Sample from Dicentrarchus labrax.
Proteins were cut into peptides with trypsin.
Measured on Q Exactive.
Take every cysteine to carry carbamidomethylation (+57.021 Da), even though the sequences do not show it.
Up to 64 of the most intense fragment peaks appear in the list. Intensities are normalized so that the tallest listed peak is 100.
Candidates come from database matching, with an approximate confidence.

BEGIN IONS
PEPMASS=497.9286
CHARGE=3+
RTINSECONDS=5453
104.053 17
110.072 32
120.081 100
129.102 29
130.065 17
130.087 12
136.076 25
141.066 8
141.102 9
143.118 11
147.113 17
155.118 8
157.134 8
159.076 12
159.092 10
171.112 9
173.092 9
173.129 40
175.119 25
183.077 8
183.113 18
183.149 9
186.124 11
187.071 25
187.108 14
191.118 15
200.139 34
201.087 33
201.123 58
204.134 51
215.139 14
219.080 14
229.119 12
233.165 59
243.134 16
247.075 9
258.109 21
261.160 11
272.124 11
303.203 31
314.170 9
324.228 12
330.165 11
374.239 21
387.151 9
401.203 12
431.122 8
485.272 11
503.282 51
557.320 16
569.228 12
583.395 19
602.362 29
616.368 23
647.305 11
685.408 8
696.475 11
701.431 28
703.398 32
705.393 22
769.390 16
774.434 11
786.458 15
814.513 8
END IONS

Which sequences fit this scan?
#1 FIGEAEAASIEAVGK - 99%

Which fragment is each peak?
120.081 (imm F) | 233.165 (a2) | 204.134 (y2) | 503.282 (y5) | 703.398 (y7) | 303.203 (y3) | 129.102 (y1-H2O) | 616.368 (y6) | 374.239 (y4) | 258.109 (internal GEA) | 147.113 (y1) | 187.108 (y2-NH3) | 130.087 (y1-NH3) | 401.203 (internal ASIE) | 330.165 (internal SIE) | 272.124 (internal AEA) | 186.124 (y2-H2O) | 647.305 (b6) | 774.434 (y8) | 261.160 (b2) | 485.272 (y5-H2O) | 387.151 (internal GEAE) | 314.170 (internal IEA)

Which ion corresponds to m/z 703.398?
m/z: 703.398 | Ion: y7 | Description: the last 7 residues (SIEAVGK), charge 1+

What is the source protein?
Flotillin (LOC127363465, A0A8P4KI06), residues 364 to 378.

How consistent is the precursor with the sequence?
Theoretical m/z = 497.9278, thus error = +1.5 ppm.

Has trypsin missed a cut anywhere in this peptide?
None present.